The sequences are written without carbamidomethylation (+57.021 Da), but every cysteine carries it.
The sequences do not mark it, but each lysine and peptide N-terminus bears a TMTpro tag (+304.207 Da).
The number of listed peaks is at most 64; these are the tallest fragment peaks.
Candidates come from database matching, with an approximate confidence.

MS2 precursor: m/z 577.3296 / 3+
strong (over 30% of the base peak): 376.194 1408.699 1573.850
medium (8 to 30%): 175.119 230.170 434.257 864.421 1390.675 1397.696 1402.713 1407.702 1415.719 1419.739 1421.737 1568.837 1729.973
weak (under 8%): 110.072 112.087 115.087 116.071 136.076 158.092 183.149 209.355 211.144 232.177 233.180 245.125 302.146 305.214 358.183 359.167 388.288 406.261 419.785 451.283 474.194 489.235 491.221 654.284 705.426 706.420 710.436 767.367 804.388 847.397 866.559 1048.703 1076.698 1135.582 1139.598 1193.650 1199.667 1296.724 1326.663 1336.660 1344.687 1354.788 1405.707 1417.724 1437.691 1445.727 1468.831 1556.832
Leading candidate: EKPLYDGGSR (0.99)
Molecular formula: C64[13C]14H126N16[15N]4O23
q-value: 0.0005
Taxon: Homo sapiens
Residues whose order the peaks leave open: none
Ions assigned: 175.119 is y1 +R, 376.194 is y4 +GGS, 491.221 is y5 +D, 654.284 is y6 +Y, 767.367 is y7 +L, 864.421 is y8 +P, 1296.724 is y9 +K, 434.257 is b1 +E, 866.559 is b2 +K, 1076.698 is b4 +PL, 1354.788 is b6 +YD, 1468.831 is b8 +GG, 158.092 is y1-NH3, 245.125 is y2-NH3, 302.146 is y3-NH3, 358.183 is y4-H2O, 359.167 is y4-NH3, 474.194 is y5-NH3, 847.397 is y8-NH3, 406.261 is a1, 1048.703 is a4, 1729.973 is parent, 183.149 is int(PL-CO), 211.144 is int(PL), 489.235 is int(PLYD), 112.087 is imm R-NH3, 136.076 is imm Y, 305.214 is intact tag

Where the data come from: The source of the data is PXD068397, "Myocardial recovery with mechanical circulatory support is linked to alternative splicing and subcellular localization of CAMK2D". Organism: Homo sapiens. Proteolytic enzyme: trypsin. MS used: Q Exactive HF-X. Fragments with a clear isotope pattern were recalculated as singly charged ions.